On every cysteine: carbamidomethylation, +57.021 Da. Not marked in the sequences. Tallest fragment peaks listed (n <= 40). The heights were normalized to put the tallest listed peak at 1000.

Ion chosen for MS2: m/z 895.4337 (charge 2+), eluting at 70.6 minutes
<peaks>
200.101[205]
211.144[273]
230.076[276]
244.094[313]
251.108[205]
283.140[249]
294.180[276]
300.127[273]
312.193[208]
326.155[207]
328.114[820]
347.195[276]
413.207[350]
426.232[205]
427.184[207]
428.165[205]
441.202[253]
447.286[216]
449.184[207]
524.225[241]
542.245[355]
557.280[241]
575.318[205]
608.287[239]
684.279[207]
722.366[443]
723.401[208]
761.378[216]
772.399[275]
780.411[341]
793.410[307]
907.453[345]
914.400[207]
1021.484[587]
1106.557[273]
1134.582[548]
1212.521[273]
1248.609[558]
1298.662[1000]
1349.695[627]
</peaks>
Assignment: DDPLTNLNNAFEVAEK
Confidence: high, 99%
Molecular formula: C77H120N20O29; Calculated mass: 1788.8530 Da; Mass error: -0.1 ppm; Matched intensity: 54%; Cleavages seen: 10 of 15; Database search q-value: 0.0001; Neutral mass: 1788.853 Da
Fragment matches:
ion	m/z
y3	347.195
y6	722.366
y7	793.410
y8	907.453
y9	1021.484
y10	1134.582
y11	1248.609
y12	1349.695
y14²⁺	780.411
b3	328.114
b4	441.202
b5	542.245
b5-H2O	524.225
a4	413.207
internal PL	211.144
internal PLT-H2O	294.180
internal PLT	312.193
internal PLTN	426.232

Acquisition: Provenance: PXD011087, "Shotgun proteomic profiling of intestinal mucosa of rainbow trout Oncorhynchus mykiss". Taxonomy: Oncorhynchus mykiss. Conditions of this sample: material: posterior intestinal mucosa; treatment: mock exposure (sterile tryptic soya broth); time: 3 days post exposure; extract: FASP tryptic digest. The protease here was trypsin. Instrument of acquisition: TripleTOF 5600.